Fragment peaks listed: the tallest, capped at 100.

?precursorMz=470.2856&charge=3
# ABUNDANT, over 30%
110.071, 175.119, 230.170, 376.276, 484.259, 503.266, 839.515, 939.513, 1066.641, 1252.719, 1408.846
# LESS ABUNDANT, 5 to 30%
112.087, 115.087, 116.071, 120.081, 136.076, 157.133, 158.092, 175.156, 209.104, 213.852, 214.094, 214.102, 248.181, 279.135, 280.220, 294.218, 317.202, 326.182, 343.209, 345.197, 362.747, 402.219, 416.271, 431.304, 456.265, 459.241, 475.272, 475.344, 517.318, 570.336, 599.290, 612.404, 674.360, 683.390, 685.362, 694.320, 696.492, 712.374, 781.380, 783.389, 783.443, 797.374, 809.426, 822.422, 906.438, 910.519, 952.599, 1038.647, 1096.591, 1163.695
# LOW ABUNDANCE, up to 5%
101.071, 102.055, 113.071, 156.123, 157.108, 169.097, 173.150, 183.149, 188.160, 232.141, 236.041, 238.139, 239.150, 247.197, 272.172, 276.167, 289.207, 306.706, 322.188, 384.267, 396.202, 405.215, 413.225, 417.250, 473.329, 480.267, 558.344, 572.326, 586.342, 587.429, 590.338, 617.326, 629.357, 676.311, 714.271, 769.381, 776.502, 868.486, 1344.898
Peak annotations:
- Imm-H, 110.071
- y1, 175.119
- precursor, 1408.846
- cleaved tag, 230.170
- b5, 1066.641
- b3, 839.515
- y5, 570.336
- y1-NH3, 158.092
- y3-NH3, 326.182
- a5, 1038.647
- Imm-R-NH3, 112.087
- y3, 343.209
- y6, 685.362
- y7, 822.422
- b4, 952.599
- a2, 696.492
- b6, 1163.695
- b1(2+), 294.218
- b2(2+), 362.747
- y1-H2O, 157.108
- b1, 587.429
Call: (tmt)-K(tmt)HN(deam)LNPAR, probability 0.99
Mods: a TMT 6/10/11-plex tag on the N-terminus, a TMT 6/10/11-plex tag on K1 and deamidation on N3; Calculated mass: 1407.8352 Da; Error: -0.2 ppm; Explained intensity: 42%; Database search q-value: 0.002

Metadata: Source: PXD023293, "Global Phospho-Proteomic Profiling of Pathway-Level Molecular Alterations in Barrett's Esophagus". The origin of the sample is Homo sapiens. Experimental condition: material: esophageal biopsy; multiplexed: Barrett's esophagus, paired adjacent normal and non-Barrett's control biopsies. The digestion used trypsin. Instrument used: Q Exactive HF-X. Peaks come from MaxQuant's processed lists, in which most multiply charged fragments are given as 1+.